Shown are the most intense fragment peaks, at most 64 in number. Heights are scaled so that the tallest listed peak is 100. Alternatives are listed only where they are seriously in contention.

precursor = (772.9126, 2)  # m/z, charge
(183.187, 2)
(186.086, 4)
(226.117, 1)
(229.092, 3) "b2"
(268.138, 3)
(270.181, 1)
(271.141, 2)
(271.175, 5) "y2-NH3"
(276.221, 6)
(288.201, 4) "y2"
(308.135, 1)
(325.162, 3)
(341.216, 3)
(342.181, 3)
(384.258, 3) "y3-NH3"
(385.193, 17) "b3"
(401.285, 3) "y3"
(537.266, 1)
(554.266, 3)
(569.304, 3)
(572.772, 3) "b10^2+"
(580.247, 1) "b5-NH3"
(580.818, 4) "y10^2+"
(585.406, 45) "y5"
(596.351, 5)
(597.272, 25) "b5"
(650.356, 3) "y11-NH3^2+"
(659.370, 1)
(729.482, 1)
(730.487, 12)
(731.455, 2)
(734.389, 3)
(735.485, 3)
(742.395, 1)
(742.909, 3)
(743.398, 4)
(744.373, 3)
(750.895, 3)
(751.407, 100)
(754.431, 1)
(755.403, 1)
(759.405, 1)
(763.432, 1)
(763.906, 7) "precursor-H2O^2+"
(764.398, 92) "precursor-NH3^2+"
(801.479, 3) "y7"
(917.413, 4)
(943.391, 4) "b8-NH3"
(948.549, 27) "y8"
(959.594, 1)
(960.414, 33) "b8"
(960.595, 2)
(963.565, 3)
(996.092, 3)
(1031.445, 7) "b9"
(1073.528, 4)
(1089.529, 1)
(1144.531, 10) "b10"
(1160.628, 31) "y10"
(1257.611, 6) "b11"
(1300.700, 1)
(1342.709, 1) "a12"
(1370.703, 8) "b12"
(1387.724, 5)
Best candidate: [+43.0058]-GQRPDFTDAIILR (confidence 99%)
PTMs: carbamylation on the N-terminus; Formula: C67H109N21O21; Matched intensity: 62%; Organism: Homo sapiens; Precursor neutral mass: 1543.811 Da

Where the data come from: Sample: Homo sapiens. The sample: strain: BT-474; material: cultured breast cancer cells; extract: full proteome, hydrophilic strong anion exchange fractionation; fraction: 5. The protein sample was treated with trypsin for digestion. Peptide fragmentation: HCD.